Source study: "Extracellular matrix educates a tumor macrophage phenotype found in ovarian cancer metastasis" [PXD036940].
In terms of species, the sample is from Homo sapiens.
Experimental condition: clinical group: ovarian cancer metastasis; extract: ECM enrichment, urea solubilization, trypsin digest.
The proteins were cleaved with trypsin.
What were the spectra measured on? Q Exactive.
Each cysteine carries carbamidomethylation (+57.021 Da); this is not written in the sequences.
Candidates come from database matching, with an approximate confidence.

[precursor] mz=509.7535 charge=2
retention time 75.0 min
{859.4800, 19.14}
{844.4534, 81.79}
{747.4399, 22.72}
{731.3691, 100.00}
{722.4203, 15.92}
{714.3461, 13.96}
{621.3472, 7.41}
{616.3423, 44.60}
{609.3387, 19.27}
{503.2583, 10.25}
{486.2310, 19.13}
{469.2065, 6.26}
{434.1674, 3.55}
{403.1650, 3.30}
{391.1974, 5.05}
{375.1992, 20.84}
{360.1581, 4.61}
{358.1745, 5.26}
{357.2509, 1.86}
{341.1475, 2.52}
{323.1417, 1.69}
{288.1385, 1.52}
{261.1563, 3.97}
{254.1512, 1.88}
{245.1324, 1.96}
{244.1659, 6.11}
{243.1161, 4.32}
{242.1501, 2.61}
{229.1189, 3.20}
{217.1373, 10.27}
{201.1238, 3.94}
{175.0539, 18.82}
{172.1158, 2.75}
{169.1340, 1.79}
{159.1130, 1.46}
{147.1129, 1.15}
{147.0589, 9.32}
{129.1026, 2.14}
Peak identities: 147.11 is y1 | 261.16 is y2 | 375.20 is y3 | 503.26 is y4 | 616.34 is y5 | 731.37 is y6 | 844.45 is y7 | 175.05 is b1 | 288.14 is b2 | 403.17 is b3 | 129.10 is y1-H2O | 358.17 is y3-NH3 | 486.23 is y4-NH3 | 714.35 is y6-NH3 | 147.06 is a1 | 201.12 is int(LD-CO) | 229.12 is int(LD) | 242.15 is int(LQ)
Interpretation: (carb)-MLDLQNNK (0.90)
Formula: C41H71N13O15S
Intensity explained: 71%
Residues whose order the peaks leave open: none